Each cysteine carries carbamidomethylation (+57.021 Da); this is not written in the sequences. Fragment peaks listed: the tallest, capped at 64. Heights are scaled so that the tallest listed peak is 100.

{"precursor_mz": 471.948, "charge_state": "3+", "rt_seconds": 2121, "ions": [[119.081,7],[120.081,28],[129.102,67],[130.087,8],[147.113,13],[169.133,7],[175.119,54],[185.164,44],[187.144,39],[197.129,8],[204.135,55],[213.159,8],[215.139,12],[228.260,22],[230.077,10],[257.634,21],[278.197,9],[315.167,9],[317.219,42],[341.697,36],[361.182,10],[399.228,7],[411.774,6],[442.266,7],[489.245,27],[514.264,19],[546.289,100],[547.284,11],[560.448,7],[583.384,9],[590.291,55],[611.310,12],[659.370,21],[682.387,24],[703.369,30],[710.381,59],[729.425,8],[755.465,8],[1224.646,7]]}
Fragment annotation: 147.113 (y1), 204.135 (y2), 317.219 (y3), 546.289 (y6), 659.370 (y7), 213.159 (b2), 583.384 (b5), 755.465 (b7), 129.102 (y1-H2O), 130.087 (y1-NH3), 185.164 (a2), 230.077 (int GGD), 442.266 (int KEIA)
Putative IDs:
1. LVKEIATLGGDIGK - 99%
Formula: C63H112N16O20; Monoisotopic mass: 1412.8239 Da; Matched intensity: 42%; Species: Caulobacter vibrioides

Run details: Organism(s): Caulobacter vibrioides. Experimental condition: strain: NA1000 derivative; material: cells; extract: anti-FLAG co-immunoprecipitation after formaldehyde crosslinking. The proteins had been digested by trypsin. Instrument: Q Exactive Plus; fragmentation: HCD.